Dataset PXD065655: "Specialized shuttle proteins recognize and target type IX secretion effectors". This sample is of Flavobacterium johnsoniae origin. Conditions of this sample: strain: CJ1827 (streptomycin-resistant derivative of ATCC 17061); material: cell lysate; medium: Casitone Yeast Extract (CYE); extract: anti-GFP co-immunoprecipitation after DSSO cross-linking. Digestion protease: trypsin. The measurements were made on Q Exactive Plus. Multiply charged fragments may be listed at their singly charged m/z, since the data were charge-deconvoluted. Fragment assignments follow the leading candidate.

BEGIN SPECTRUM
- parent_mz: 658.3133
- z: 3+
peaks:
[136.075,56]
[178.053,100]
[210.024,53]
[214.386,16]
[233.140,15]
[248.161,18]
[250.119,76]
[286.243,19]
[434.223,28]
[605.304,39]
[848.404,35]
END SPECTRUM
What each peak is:
y2: 248.161
y4: 434.223
y15^2: 848.404
a2: 250.119
Y immonium: 136.075
ID: NYYGREENETLAVGETK (confidence 60%)
Observed mass: 1971.918 Da